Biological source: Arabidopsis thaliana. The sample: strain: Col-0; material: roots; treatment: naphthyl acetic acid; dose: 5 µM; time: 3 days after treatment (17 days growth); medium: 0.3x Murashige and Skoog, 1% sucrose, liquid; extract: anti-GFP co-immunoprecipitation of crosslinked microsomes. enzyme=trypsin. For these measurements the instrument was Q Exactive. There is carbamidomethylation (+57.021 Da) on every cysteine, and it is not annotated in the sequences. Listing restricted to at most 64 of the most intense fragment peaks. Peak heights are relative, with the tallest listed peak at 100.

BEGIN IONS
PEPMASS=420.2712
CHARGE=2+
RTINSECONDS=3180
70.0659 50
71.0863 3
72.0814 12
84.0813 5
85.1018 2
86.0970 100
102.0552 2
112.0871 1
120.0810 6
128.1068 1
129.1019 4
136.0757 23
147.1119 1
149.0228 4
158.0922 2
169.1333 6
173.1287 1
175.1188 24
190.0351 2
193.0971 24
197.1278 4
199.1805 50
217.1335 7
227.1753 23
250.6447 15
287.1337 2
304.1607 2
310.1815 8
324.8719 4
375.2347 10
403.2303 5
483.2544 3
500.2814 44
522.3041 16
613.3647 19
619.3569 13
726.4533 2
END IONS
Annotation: y1 at 175.1188 | y2 at 304.1607 | y3 at 403.2303 | y4 at 500.2814 | y4²⁺ at 250.6447 | y5 at 613.3647 | y6 at 726.4533 | b2 at 227.1753 | y1-NH3 at 158.0922 | y2-NH3 at 287.1337 | y4-NH3 at 483.2544 | a2 at 199.1805 | internal-PV-CO at 169.1333 | internal-PV at 197.1278 | imm(P) at 70.0659 | imm(V) at 72.0814 | imm(L/I) at 86.0970 | imm(E) at 102.0552 | imm(R-NH3) at 112.0871
Candidates, best first: {"LLLPVER": 0.50, "LILPVER": 0.50}